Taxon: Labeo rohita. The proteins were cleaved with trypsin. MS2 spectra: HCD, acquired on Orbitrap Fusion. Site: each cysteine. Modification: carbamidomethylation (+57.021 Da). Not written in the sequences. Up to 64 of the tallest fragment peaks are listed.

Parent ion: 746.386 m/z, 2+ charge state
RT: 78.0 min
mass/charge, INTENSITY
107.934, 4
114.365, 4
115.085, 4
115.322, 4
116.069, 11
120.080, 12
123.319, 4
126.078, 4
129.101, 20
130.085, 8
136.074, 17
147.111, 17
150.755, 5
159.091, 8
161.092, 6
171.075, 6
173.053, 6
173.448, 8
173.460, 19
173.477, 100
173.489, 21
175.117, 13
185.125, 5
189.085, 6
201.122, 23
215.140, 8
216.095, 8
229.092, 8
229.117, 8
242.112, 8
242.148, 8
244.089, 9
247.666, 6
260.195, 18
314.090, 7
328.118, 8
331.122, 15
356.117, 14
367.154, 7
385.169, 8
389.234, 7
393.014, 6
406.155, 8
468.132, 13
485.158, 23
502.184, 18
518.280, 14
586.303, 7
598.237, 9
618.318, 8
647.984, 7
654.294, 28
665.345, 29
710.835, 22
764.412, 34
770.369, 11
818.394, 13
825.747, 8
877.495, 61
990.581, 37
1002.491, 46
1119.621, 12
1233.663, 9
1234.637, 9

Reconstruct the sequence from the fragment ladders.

The precursor appears at m/z 746.386 with charge 2+; its neutral mass is 1490.757 Da.

y ladder, starting at 19.018 for water plus a proton, read from the C-terminus:
y1 147.111: +128.093 = K
y2 260.195: +113.084 = L/I
y3 389.234: +129.039 = E
y4 518.280: +129.046 = E
y5 665.345: +147.065 = F
y6 764.412: +99.067 = V
y7 877.495: +113.083 = L/I
y8 990.581: +113.086 = L/I
y9 1119.621: +129.040 = E
y10 1233.663: +114.042 = N
MH+ - last y ion: 258.10 = possibly E + E

Putting the steps together: [258.10 Da]NELLVFEELK. This is not a full sequence. I and L are not distinguished.

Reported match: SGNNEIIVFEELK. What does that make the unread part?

258.10 = SGN (calculated 258.096)
Calculated mass 1490.762 Da; observed 1490.757 Da.

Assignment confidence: very high
Marked peaks: y1 at 147.11 | y2 at 260.20 | y3 at 389.23 | y4 at 518.28 | y5 at 665.35 | y6 at 764.41 | y7 at 877.50 | y8 at 990.58 | y9 at 1119.62 | y10 at 1233.66 | b5 at 502.18 | y1-H2O at 129.10 | y1-NH3 at 130.09 | b4-NH3 at 356.12 | b5-NH3 at 485.16 | b6-NH3 at 598.24 | int FEE at 406.16 | F immonium at 120.08